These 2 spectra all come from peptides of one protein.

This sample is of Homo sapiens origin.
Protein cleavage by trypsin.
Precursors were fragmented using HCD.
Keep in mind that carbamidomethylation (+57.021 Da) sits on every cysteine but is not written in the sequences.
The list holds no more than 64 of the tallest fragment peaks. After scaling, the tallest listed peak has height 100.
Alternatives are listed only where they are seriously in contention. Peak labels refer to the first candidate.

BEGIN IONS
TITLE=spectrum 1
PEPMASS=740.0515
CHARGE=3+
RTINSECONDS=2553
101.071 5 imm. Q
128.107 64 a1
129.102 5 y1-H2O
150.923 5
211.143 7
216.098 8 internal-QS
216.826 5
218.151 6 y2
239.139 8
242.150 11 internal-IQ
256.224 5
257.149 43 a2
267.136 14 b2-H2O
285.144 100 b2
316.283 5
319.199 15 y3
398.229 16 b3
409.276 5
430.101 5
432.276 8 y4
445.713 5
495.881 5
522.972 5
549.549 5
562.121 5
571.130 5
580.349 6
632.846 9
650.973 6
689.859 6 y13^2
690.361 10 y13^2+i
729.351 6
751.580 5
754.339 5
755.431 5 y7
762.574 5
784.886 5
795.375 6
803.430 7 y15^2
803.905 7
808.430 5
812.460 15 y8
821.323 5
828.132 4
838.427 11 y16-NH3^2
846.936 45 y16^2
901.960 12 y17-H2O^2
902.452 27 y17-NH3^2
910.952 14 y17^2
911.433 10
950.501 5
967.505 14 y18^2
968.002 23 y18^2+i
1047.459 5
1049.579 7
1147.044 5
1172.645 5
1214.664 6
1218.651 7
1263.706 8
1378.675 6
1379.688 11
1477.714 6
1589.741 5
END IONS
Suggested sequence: (ac)-LEIQSQVDSQHVGHSVLTAK (secure, 99%)

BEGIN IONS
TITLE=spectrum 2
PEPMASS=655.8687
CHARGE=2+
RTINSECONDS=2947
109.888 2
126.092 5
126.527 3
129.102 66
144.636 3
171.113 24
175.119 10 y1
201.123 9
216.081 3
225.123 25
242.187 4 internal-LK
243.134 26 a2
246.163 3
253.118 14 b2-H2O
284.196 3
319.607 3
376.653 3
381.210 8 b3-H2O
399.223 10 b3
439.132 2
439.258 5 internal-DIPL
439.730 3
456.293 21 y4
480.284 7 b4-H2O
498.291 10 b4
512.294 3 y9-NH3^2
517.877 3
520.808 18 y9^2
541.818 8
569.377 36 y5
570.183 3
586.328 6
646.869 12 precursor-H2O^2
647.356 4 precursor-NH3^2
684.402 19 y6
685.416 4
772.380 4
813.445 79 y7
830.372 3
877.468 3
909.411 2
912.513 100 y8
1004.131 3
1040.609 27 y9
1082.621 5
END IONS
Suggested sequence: (ac)-DLKVEDIPLAR (secure, 99%)

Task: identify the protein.
Apolipoprotein B-100 (APOB, P04114).